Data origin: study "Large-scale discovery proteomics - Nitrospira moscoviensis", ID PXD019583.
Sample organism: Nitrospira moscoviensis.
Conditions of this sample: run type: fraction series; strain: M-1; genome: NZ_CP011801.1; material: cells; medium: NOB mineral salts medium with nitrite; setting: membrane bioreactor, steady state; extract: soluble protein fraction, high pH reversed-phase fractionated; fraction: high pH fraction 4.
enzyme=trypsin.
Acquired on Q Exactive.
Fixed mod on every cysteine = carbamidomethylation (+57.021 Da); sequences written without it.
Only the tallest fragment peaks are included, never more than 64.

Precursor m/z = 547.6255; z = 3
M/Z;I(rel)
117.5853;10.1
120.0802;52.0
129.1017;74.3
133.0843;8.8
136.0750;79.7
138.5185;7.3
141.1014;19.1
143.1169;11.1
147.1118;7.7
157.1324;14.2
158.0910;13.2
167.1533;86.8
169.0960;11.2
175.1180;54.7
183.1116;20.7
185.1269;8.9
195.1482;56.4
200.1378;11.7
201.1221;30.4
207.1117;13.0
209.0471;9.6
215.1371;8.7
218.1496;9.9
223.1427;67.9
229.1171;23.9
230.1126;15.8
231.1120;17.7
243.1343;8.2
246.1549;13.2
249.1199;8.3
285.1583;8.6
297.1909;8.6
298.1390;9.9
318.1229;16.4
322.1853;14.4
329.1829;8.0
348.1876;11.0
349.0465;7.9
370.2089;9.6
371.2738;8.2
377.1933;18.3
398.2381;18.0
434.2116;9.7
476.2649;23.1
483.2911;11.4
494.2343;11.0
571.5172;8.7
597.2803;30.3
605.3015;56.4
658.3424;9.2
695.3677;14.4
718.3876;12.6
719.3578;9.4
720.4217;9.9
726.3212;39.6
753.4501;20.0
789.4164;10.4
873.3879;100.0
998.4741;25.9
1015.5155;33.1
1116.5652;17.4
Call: LDPAKTPEAIEVMAR (confidence 0.99)
Mods: none
Molecular formula: C71H121N19O23S
Calculated mass: 1639.8603 Da
Cleavages seen: 11 of 14
From protein: HEAT repeat domain-containing protein (NITMOv2_2409, A0A0K2GD76)
Species: Nitrospira moscoviensis
Precursor neutral mass: 1639.855 Da
Stretches of unproven order: L1-D2, A4-K5, P7-E8
Ions assigned: 158.0910 is y1-NH3 | 175.1180 is y1 | 201.1221 is a2 | 229.1171 is b2 | 246.1549 is y2 | 297.1909 is internal-PAK | 298.1390 is internal-PEA | 377.1933 is y3 | 398.2381 is internal-PAKT | 476.2649 is y4 | 605.3015 is y5 | 658.3424 is y12++ | 718.3876 is y6 | 789.4164 is y7 | 1015.5155 is y9 | 1116.5652 is y10